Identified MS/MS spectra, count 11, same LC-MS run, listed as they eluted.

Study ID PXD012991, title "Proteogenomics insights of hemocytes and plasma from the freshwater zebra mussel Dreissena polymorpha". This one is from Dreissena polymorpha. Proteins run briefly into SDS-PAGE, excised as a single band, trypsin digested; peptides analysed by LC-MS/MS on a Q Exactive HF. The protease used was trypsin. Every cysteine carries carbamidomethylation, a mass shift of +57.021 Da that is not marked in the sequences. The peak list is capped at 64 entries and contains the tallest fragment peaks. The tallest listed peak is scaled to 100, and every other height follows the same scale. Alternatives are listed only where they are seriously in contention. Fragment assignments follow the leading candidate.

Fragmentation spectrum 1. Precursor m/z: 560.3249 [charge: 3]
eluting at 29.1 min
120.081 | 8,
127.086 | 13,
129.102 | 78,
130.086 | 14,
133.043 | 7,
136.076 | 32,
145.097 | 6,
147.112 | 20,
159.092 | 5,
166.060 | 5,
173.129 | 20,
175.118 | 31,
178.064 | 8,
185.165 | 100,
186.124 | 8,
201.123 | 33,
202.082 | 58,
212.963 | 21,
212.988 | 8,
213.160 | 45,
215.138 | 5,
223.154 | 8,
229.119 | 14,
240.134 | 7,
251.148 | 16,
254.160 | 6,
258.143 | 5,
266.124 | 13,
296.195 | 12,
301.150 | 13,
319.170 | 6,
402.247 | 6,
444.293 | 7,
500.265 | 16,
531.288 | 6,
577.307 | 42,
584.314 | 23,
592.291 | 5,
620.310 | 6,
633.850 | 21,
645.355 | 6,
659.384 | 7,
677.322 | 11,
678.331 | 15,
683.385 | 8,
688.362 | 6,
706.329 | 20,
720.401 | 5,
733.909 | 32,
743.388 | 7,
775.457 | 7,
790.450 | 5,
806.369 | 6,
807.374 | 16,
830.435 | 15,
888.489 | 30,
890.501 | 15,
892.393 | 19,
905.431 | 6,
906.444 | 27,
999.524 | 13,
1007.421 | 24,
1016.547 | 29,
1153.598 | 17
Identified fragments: {"175.12": "y1", "185.17": "a2", "213.16": "b2", "296.20": "b3-18", "402.25": "y3", "500.27": "y8-17^2", "531.29": "y4", "577.31": "y9^2", "633.85": "y10^2", "659.38": "y5", "683.39": "y11^2", "733.91": "y12^2", "790.45": "y13^2", "888.49": "y7", "999.52": "y8-17", "1016.55": "y8", "1153.60": "y9"}
Interpretation: VLTVIHQTQKENLR
Probability correct: 99%

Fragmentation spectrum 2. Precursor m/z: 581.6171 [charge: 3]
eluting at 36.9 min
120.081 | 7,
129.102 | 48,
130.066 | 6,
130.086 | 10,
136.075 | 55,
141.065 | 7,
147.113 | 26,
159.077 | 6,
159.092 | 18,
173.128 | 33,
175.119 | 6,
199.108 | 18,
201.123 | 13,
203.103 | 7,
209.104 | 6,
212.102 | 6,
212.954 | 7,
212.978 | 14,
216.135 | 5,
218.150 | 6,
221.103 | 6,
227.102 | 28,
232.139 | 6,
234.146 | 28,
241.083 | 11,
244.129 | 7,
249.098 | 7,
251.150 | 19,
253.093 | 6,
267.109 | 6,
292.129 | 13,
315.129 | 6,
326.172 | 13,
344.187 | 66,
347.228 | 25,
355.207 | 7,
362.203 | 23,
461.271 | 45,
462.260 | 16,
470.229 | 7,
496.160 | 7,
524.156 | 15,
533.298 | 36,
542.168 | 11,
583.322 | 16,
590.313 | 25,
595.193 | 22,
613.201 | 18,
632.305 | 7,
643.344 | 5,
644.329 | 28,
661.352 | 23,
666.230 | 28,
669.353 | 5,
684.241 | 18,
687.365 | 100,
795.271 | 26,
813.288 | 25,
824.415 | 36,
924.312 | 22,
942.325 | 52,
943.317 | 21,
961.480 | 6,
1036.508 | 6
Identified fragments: {"129.10": "y1-18", "130.09": "y1-17", "136.08": "imm(Y)", "147.11": "y1", "216.14": "y2-18", "234.15": "y2", "315.13": "int(QAD)", "347.23": "y3", "462.26": "y4", "533.30": "y5", "632.31": "b6", "643.34": "y6-18", "644.33": "y6-17", "661.35": "y6", "824.42": "y7", "1036.51": "y9-18"}
Interpretation: MDKSAVGTEYQADLSK
Probability correct: 90%

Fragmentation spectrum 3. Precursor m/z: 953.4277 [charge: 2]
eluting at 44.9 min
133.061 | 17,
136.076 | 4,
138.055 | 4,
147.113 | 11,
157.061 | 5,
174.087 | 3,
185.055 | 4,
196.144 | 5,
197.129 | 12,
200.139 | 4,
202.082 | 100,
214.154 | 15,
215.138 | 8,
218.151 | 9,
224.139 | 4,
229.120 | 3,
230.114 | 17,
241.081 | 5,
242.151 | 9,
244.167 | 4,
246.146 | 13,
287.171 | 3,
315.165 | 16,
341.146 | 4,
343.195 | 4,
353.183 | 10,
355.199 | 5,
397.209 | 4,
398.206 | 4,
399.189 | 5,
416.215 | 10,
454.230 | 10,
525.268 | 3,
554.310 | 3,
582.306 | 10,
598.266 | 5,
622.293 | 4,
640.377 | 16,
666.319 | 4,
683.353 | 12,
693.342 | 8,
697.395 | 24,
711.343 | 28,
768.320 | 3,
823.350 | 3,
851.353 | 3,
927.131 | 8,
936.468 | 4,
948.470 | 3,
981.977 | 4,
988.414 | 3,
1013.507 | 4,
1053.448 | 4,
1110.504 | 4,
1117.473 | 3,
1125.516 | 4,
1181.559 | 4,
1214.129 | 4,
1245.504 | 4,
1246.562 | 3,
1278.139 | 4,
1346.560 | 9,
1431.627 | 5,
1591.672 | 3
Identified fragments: {"133.06": "y1", "174.09": "a2", "185.06": "b2-17", "202.08": "b2", "229.12": "y2-17", "246.15": "y2", "287.17": "a3", "315.17": "b3", "343.20": "int(TQI)", "398.21": "b4-18", "399.19": "b4-17", "416.22": "b4", "1110.50": "y10-17", "1431.63": "b13", "1591.67": "y14"}
Interpretation: SNITTM(+15.99)DDTGHLETQIN
Probability correct: 90%

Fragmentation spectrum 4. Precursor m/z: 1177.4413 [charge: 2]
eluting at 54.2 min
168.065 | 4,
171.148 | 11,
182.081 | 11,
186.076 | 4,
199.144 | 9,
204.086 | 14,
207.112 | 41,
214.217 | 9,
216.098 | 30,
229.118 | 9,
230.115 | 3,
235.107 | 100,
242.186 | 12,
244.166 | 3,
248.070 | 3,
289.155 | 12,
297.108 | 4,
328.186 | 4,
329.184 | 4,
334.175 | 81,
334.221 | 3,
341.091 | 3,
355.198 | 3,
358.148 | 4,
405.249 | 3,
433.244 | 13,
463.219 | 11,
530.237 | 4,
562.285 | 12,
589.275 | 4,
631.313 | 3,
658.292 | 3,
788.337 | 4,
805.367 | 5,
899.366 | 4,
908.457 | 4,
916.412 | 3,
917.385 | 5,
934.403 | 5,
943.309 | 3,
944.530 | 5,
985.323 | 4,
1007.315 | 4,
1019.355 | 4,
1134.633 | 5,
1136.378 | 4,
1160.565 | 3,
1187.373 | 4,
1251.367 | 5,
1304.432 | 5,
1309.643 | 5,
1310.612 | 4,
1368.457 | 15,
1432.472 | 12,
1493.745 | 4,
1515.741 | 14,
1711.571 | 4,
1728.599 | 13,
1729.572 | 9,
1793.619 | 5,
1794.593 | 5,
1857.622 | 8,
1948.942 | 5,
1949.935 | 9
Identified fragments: {"171.15": "int(VV-28)", "182.08": "y1", "199.14": "int(VV)", "207.11": "a2", "229.12": "int(VE)", "235.11": "b2", "248.07": "int(SC)", "297.11": "y2", "328.19": "int(VVE)", "334.18": "b3", "405.25": "a4", "433.24": "b4", "562.29": "b5", "631.31": "b6-18", "1019.36": "y8-64", "1368.46": "y11-64", "1728.60": "y14-64"}
Interpretation: AYVVESCISDM(+15.99)HDM(+15.99)EEEDY
Probability correct: 90%

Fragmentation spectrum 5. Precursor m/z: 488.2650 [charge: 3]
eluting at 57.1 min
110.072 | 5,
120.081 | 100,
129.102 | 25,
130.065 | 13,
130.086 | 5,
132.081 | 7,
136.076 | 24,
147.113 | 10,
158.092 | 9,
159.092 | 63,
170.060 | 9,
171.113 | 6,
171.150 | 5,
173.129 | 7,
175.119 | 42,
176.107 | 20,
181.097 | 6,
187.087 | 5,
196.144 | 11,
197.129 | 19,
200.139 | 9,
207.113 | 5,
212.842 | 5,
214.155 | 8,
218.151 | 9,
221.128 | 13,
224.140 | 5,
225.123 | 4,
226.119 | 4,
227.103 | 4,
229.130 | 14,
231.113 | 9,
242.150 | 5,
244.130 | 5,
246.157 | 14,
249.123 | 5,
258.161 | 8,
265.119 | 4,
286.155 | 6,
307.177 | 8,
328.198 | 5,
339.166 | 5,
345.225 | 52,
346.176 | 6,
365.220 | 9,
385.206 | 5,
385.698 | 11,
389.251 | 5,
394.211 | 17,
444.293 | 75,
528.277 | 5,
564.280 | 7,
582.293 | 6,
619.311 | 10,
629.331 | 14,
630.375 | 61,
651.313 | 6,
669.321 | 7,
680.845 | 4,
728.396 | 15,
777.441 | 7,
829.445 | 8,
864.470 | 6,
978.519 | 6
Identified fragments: {"120.08": "imm(F)", "158.09": "y1-17", "159.09": "imm(W)", "171.11": "int(VA)", "175.12": "y1", "214.16": "a2", "224.14": "b2-18", "225.12": "b2-17", "229.13": "y2-17", "242.15": "b2", "244.13": "int(DK)", "246.16": "y2", "258.16": "int(WV-28)", "286.16": "int(WV)", "307.18": "y5-17^2", "328.20": "y3-17", "339.17": "b3-18", "345.23": "y3", "444.29": "y4", "582.29": "b5-17", "630.38": "y5", "669.32": "b6-17", "777.44": "y6", "864.47": "y7", "978.52": "y8"}
Interpretation: QLDKNSFWVVAR
Probability correct: 99%
Further peaks fit a co-eluting peptide: FTVTYFAK (2+), giving y1 147.11, y2 218.15, b2 249.12, y3 365.22, y5 629.33, y6 728.40, y7 829.45

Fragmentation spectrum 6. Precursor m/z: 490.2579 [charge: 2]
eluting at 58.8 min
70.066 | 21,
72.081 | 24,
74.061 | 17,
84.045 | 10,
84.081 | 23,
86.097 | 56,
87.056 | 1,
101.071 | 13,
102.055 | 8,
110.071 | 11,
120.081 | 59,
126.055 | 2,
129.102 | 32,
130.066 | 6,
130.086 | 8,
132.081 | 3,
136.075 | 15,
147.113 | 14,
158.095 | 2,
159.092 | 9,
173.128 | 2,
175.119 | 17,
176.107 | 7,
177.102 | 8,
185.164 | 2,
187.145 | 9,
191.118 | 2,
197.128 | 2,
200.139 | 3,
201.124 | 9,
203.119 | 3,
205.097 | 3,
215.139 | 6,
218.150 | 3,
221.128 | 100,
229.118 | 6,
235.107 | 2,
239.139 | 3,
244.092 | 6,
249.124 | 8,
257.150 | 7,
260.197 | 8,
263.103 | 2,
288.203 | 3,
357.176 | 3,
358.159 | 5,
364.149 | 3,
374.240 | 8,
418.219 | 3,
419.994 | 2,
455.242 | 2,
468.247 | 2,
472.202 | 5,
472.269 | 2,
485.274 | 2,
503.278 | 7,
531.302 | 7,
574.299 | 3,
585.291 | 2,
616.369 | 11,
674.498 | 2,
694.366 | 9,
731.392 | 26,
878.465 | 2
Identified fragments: {"74.06": "a1", "84.05": "imm(E-18)", "84.08": "imm(K-17)", "86.10": "imm(L/I)", "87.06": "imm(N)", "102.06": "imm(E)", "120.08": "imm(F)", "129.10": "y1-18", "130.09": "y1-17", "147.11": "y1", "201.12": "int(DL-28)", "221.13": "a2", "229.12": "int(DL)", "235.11": "int(FD-28)", "244.09": "int(EN)", "249.12": "b2", "260.20": "y2", "263.10": "int(FD)", "357.18": "int(LEN)", "358.16": "int(DLE)", "364.15": "b3", "374.24": "y3", "472.20": "int(DLEN)", "485.27": "y4-18", "503.28": "y4", "616.37": "y5", "731.39": "y6", "878.47": "y7"}
Interpretation: TFDLENLK
Probability correct: 99%

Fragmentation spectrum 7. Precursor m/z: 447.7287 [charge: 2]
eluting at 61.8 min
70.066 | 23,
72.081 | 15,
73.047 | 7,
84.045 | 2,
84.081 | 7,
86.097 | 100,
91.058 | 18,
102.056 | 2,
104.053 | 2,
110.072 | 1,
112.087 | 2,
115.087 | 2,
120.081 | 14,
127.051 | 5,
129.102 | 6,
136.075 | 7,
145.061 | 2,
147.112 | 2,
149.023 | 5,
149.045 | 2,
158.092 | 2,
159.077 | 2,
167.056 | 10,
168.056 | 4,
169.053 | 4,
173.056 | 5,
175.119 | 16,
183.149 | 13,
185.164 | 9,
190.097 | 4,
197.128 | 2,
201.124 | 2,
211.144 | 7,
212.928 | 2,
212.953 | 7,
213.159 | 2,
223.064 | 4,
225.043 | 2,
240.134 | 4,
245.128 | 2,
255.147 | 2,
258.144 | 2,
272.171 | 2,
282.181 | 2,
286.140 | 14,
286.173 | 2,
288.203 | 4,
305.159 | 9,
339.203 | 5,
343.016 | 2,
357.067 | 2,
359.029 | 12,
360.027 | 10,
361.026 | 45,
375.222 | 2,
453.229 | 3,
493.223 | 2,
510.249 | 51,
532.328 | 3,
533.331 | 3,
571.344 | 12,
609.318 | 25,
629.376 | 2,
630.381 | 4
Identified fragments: {"72.08": "imm(V)", "86.10": "imm(L/I)", "104.05": "imm(M)", "112.09": "imm(R-17)", "120.08": "imm(F)", "145.06": "a2", "158.09": "y1-17", "173.06": "b2", "175.12": "y1", "185.16": "int(LV-28)", "213.16": "int(LV)", "258.14": "a3", "286.14": "b3", "305.16": "y5^2", "453.23": "y3", "493.22": "y4-17", "510.25": "y4", "609.32": "y5"}
Interpretation: GDLVGMFR
Probability correct: 95%

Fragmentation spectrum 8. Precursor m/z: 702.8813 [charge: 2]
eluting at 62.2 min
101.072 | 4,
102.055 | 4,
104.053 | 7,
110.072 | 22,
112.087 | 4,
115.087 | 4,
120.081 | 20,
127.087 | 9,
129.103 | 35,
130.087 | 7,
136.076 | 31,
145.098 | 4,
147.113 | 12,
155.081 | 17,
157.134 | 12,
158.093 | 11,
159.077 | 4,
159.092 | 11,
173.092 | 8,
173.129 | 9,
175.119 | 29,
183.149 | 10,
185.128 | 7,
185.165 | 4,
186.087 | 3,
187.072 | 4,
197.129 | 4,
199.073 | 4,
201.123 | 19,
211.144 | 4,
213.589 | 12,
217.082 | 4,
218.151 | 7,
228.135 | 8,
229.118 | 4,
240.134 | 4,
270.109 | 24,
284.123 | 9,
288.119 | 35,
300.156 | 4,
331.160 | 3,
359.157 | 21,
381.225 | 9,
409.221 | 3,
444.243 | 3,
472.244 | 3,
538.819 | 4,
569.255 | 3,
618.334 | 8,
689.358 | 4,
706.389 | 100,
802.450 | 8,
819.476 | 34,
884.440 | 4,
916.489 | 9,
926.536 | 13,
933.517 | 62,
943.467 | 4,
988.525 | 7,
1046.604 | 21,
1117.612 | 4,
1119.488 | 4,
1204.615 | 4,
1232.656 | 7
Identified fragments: {"112.09": "imm(R-17)", "136.08": "imm(Y)", "145.10": "a2", "155.08": "b2-18", "157.13": "int(AL-28)", "158.09": "y1-17", "159.08": "int(DA-28)", "173.09": "b2", "173.13": "int(VT-28)", "175.12": "y1", "183.15": "int(LP-28)", "185.13": "int(AL)", "187.07": "int(DA)", "197.13": "int(PV)", "199.07": "int(TD-18)", "201.12": "int(VT)", "211.14": "int(LP)", "217.08": "int(TD)", "228.14": "int(LN)", "270.11": "b3-18", "288.12": "b3", "300.16": "int(DAL)", "331.16": "a4", "359.16": "b4", "409.22": "y3", "444.24": "a5", "472.24": "b5", "569.26": "b6-17", "689.36": "y6-17", "706.39": "y6", "802.45": "y7-17", "819.48": "y7", "916.49": "y8-17", "933.52": "y8", "1046.60": "y9", "1232.66": "y11"}
Interpretation: ATDALNLPVTYAR
Probability correct: 99%

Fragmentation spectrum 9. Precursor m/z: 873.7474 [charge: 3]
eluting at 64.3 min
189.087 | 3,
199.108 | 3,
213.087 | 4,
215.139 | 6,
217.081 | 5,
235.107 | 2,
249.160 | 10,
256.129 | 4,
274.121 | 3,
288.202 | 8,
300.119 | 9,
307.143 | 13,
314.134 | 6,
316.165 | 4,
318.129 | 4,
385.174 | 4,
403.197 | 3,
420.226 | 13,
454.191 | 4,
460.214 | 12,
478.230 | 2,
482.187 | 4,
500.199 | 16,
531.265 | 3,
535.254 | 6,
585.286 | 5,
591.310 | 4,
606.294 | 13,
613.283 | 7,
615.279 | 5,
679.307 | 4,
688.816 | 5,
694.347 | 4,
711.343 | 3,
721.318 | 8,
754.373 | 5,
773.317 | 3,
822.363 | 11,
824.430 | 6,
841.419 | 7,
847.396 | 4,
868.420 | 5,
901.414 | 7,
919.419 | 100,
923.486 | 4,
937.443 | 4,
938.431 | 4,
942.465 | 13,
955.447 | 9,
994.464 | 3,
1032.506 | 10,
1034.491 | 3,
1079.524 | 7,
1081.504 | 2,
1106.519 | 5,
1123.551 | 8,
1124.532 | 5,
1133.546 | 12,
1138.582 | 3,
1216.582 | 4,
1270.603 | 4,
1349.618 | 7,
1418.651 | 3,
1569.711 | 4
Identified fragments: {"189.09": "int(SE-28)", "199.11": "int(PT)", "215.14": "int(TL)", "217.08": "int(SE)", "235.11": "int(AY)", "249.16": "a2", "256.13": "int(SPA)", "274.12": "int(LC)", "300.12": "int(SET-18)", "307.14": "y2", "314.13": "int(PTD)", "316.17": "int(PAF)", "318.13": "int(SET)", "385.17": "int(PTDA)", "403.20": "y3-17", "420.23": "y3", "460.21": "y8^2", "478.23": "b8^2", "500.20": "int(PTDAD)", "535.25": "y4", "591.31": "b5", "606.29": "y5", "613.28": "int(PTDADL)", "721.32": "y6", "754.37": "b6", "822.36": "y7", "868.42": "b7", "901.41": "y8-18", "919.42": "y8", "937.44": "b8-18", "938.43": "b8-17", "955.45": "b8", "1032.51": "y9", "1034.49": "b9-18", "1106.52": "b10-17", "1123.55": "b10", "1133.55": "y10", "1270.60": "b11", "1349.62": "y12", "1569.71": "b14-18"}
Interpretation: YLKDAYNSPAFSETLPTDADLCK
Probability correct: 99%

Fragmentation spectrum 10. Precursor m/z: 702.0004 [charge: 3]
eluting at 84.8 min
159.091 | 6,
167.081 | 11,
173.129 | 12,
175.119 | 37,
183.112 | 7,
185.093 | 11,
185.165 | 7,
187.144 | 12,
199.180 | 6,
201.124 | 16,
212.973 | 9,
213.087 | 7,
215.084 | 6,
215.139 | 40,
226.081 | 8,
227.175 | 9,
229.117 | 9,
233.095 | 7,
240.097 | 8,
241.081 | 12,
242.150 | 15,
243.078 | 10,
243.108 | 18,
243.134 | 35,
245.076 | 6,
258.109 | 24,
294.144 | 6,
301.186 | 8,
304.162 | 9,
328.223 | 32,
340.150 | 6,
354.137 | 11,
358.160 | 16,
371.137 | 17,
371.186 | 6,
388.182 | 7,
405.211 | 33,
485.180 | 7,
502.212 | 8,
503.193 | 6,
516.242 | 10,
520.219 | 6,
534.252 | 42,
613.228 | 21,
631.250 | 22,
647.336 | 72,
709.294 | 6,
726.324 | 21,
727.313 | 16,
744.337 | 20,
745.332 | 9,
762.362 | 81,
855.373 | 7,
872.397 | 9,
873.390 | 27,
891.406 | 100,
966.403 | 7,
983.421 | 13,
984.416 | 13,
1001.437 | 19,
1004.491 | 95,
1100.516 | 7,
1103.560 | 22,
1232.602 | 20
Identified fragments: {"175.12": "y1", "201.12": "int(EV-28)", "215.14": "int(LE-28)", "229.12": "int(EV)", "233.10": "a2", "240.10": "int(QE-18)", "242.15": "int(QL)", "243.08": "b2-18", "243.11": "int(QN)", "243.13": "int(LE)", "245.08": "int(ED)", "258.11": "int(QE)", "304.16": "y2", "340.15": "int(LED-18)", "358.16": "int(LED)", "371.14": "b3-18", "388.18": "y3-17", "405.21": "y3", "485.18": "b4-18", "502.21": "int(MQNQ)", "503.19": "b4", "516.24": "y4-18", "534.25": "y4", "631.25": "b5", "647.34": "y5", "726.32": "b6-18", "727.31": "b6-17", "744.34": "b6", "745.33": "y6-17", "762.36": "y6", "855.37": "b7-17", "872.40": "b7", "873.39": "y7-18", "891.41": "y7", "983.42": "b8-18", "984.42": "b8-17", "1001.44": "b8", "1004.49": "y8", "1100.52": "b9", "1103.56": "y9", "1232.60": "y10"}
Interpretation: EMQNQLQEVLEDLETER
Probability correct: 95%

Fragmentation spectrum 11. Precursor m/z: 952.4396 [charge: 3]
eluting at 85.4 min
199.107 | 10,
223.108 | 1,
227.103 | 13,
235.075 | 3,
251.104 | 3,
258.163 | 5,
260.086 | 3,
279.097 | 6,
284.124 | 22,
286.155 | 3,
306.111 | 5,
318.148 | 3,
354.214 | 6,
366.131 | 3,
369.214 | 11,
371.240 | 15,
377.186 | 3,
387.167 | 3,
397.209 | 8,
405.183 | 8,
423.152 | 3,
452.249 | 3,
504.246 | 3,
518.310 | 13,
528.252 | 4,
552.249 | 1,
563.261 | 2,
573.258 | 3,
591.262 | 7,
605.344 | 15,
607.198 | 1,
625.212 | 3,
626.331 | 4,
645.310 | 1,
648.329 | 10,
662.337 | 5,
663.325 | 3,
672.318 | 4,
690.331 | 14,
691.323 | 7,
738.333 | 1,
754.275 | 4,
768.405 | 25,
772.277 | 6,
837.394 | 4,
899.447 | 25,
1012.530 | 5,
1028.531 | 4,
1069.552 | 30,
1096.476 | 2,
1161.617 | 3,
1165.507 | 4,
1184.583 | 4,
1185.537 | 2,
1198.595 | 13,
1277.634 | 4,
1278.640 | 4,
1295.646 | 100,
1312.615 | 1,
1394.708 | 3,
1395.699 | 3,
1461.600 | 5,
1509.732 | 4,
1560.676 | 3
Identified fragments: {"199.11": "int(PE-28)", "223.11": "int(SY-28)", "227.10": "int(PE)", "235.08": "int(SM(+15.99))", "251.10": "int(SY)", "258.16": "a2", "260.09": "int(SDG)", "279.10": "int(YD)", "284.12": "int(PEG)", "286.16": "b2", "306.11": "int(SM(+15.99)A)", "318.15": "int(M(+15.99)AV)", "354.21": "y3-17", "366.13": "int(SYD)", "371.24": "y3", "397.21": "int(PEGL)", "405.18": "int(VSM(+15.99)A)", "423.15": "int(DGSY)", "518.31": "y4", "528.25": "int(PEGLM)", "563.26": "a5", "573.26": "b5-18", "591.26": "b5", "605.34": "y5", "626.33": "b6-64", "648.33": "y11^2", "662.34": "a6", "672.32": "b6-18", "690.33": "b6", "768.41": "y6", "837.39": "b7", "899.45": "y7", "1012.53": "y8", "1069.55": "y9", "1096.48": "b10", "1165.51": "b11-18", "1198.60": "y10", "1277.63": "y11-18", "1278.64": "y11-18 iso1", "1295.65": "y11", "1394.71": "y12", "1461.60": "b13", "1509.73": "y13", "1560.68": "b14"}
Interpretation: WVSM(+15.99)AVFSDGSYDVPEGLMYSFPVR
Probability correct: 99%